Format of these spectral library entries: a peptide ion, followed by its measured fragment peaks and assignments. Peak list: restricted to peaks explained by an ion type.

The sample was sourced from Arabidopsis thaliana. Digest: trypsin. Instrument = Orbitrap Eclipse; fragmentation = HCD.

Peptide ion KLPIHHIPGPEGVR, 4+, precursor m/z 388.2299
{110.071, 41} <immonium H>
{155.081, 9} <internal-PG>
{158.092, 21} <y1-NH3>
{175.118, 64} <y1>
{223.155, 7} <internal-IH-CO>
{224.175, 6} <b2-H2O>
{225.158, 9} <b2-NH3>
{242.186, 10} <b2>
{251.149, 11} <internal-IH>
{257.161, 6} <y2-NH3>
{270.150, 10} <y5-H2O++>
{279.155, 20} <y5++>
{331.208, 100} <y3>
{355.209, 18} <b6-NH3++>
{363.724, 29} <b6++>
{411.752, 8} <b7-NH3++>
{420.266, 26} <b7++>
{442.240, 83} <y4-H2O>
{460.251, 61} <y4>
{485.263, 33} <internal-PIHH>
{497.305, 37} <b9++>
{557.304, 18} <y5>
{572.351, 8} <b5-NH3>
{589.381, 10} <b5>
{598.346, 46} <internal-PIHHI>
{614.327, 12} <y6>
{726.441, 14} <b6>
Confidence: confident

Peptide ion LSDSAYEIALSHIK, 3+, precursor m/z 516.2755
{102.054, 11} <immonium E>
{110.071, 5} <immonium H>
{130.085, 6} <y1-NH3>
{136.075, 43} <immonium Y>
{147.112, 14} <y1>
{173.128, 32} <a2>
{175.072, 6} <internal-SD-CO>
{185.055, 10} <internal-SD-H2O>
{201.123, 25} <b2>
{203.065, 15} <internal-SD>
{207.112, 5} <internal-AY-CO>
{225.098, 9} <internal-SH>
{235.108, 8} <internal-AY>
{251.150, 7} <internal-HI>
{256.092, 22} <internal-DSA-H2O>
{260.197, 12} <y2>
{265.119, 7} <internal-YE-CO>
{272.087, 21} <internal-SDS-H2O>
{274.103, 15} <internal-DSA>
{290.098, 16} <internal-SDS>
{293.113, 24} <internal-YE>
{322.139, 7} <internal-SAY>
{338.181, 19} <internal-LSH>
{361.136, 16} <internal-SDSA>
{364.150, 6} <internal-AYE>
{397.256, 14} <y3>
{409.221, 15} <internal-ALSH>
{451.179, 9} <internal-SAYE>
{451.264, 5} <internal-LSHI>
{456.206, 7} <b5-H2O>
{466.277, 5} <y4-H2O>
{474.216, 7} <b5>
{484.287, 47} <y4>
{537.305, 9} <y9++>
{597.372, 43} <y5>
{616.334, 8} <y11++>
{668.408, 100} <y6>
{673.847, 6} <y12++>
{748.310, 6} <b7-H2O>
{766.325, 12} <b7>
{781.491, 56} <y7>
{892.521, 6} <y8-H2O>
{910.532, 57} <y8>
{1073.594, 35} <y9>
Confidence: confident

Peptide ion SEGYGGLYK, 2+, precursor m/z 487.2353
{84.080, 12} <immonium K-NH3>
{86.096, 14} <immonium L/I>
{129.102, 17} <y1-H2O>
{136.075, 23} <immonium Y>
{147.113, 24} <y1>
{189.086, 100} <a2>
{217.081, 52} <b2>
{274.102, 22} <b3>
{310.176, 27} <y2>
{537.305, 33} <y5>
{700.374, 17} <y6>
{757.387, 82} <y7>
Confidence: confident

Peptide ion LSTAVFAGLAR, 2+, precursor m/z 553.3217
{86.097, 59} <immonium L/I>
{120.082, 49} <immonium F>
{145.097, 5} <internal-TA-CO>
{173.094, 11} <internal-TA>
{173.131, 14} <a2>
{175.121, 17} <y1>
{183.115, 6} <b2-H2O>
{201.126, 20} <b2>
{242.116, 7} <internal-STA-H2O>
{254.154, 11} <internal-TAV-H2O>
{260.127, 5} <internal-STA>
{272.164, 7} <internal-TAV>
{284.164, 18} <b3-H2O>
{355.202, 13} <b4-H2O>
{359.198, 4} <internal-STAV>
{373.212, 9} <b4>
{416.268, 23} <y4>
{444.266, 18} <y9-H2O++>
{487.305, 34} <y5>
{634.376, 100} <y6>
{733.446, 42} <y7>
{804.484, 23} <y8>
{905.534, 25} <y9>
{992.565, 12} <y10>
Confidence: confident

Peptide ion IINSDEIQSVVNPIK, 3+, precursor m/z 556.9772
{101.071, 21} <immonium Q>
{147.112, 19} <y1>
{199.180, 61} <a2>
{202.082, 10} <internal-NS>
{212.104, 11} <internal-NP>
{227.175, 32} <b2>
{242.151, 12} <internal-IQ>
{357.249, 58} <y3>
{433.757, 21} <y8-H2O++>
{446.149, 21} <internal-NSDE>
{471.292, 32} <y4>
{570.361, 53} <y5>
{672.318, 49} <b6>
{756.460, 100} <y7>
{867.495, 30} <y8-NH3>
{884.515, 29} <y8>
Confidence: confident